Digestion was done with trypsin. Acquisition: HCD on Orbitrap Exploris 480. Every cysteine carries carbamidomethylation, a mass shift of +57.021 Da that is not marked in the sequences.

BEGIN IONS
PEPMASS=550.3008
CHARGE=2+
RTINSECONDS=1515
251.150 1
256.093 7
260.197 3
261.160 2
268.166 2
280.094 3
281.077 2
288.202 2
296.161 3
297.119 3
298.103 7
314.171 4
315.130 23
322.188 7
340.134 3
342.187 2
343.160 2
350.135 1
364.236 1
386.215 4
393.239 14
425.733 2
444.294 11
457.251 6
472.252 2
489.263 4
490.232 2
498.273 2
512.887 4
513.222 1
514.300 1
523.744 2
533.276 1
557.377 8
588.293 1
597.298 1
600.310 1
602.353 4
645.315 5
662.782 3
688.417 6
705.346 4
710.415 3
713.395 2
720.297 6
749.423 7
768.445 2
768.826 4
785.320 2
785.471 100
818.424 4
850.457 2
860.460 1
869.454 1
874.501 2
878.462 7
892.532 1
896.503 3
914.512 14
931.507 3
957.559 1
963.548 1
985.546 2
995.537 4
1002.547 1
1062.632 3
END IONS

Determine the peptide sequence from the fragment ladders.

With m/z 550.3008 and charge 2+, the precursor has a neutral mass of 1098.587 Da.

The y-ion series, read from the C-terminus, with a start of 19.018 (water plus a proton):
y2 288.202: +269.184 = maybe L/I + R; order not shown
y ion 444.294: +156.092 = maybe R, or G + V; order not shown
y ion 557.377: +113.083 = L/I
y ion 688.417: +131.040 = M
y ion 785.471: +97.054 = P
y ion 914.512: +129.041 = E
y ion 985.546: +71.034 = A
From the end of the y ladder to the whole peptide (MH+): 114.05 = N

Partial sequence: NAEPML[156.092 Da][269.184 Da]. Leu and Ile weigh the same, so both are written L.

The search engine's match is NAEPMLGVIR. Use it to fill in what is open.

156.092 = GV (calculated 156.090)
269.184 = IR (calculated 269.185)
Its calculated mass is 1098.586 Da, and the precursor gives 1098.587.

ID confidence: almost certain
Assignments: y2+ 288.202, b3-H2O+ 297.119, b3-NH3+ 298.103, b3+ 315.130, int. PML 342.187, y7++ 393.239, y4+ 444.294, int. PMLGV 498.273, y5+ 557.377, y6+ 688.417, y7-NH3+ 768.445, y7+ 785.471, y8-H2O+ 896.503, y8+ 914.512, y9+ 985.546